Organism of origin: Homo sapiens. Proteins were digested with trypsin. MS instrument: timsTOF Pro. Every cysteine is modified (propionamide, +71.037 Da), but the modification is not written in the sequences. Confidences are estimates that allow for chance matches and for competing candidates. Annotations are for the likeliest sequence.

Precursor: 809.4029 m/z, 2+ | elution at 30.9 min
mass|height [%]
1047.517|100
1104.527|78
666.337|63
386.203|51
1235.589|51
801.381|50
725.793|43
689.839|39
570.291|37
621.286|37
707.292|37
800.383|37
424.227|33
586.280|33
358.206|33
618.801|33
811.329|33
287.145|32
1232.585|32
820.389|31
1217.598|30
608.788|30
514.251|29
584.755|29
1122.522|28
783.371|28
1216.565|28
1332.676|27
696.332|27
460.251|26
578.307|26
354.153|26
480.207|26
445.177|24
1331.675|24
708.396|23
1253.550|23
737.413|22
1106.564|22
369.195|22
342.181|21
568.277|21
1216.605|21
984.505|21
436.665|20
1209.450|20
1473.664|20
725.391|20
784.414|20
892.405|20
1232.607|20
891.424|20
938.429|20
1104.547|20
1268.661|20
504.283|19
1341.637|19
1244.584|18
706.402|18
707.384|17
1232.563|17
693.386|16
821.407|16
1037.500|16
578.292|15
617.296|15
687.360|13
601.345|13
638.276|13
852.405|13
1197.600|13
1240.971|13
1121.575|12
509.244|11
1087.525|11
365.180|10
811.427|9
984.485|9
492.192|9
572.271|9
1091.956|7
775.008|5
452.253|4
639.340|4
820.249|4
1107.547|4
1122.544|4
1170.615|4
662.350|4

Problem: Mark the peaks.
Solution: 358.206 -> a4, 365.180 -> y3, 386.203 -> b4, 570.291 -> b11^2, 578.292 -> y5, 618.801 -> b12-NH3^2, 666.337 -> y12^2, 706.402 -> y6, 800.383 -> parent-H2O^2, 821.407 -> y7, 1047.517 -> y9, 1087.525 -> y10-NH3, 1104.527 -> y10, 1121.575 -> b11-H2O, 1122.544 -> b11-NH3, 1232.585 -> y11, 1235.589 -> b12-H2O, 1331.675 -> y12, 1332.676 -> y12 isotope

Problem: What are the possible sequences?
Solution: TGQVQGPEDKVNSMK
ID confidence: very high, 99%

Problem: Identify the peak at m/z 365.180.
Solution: mz=365.180; ion=y3; description=the last 3 residues (SMK), charge 1+

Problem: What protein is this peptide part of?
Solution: Acylphosphatase-2 (ACYP2, P14621), residues 49 to 63.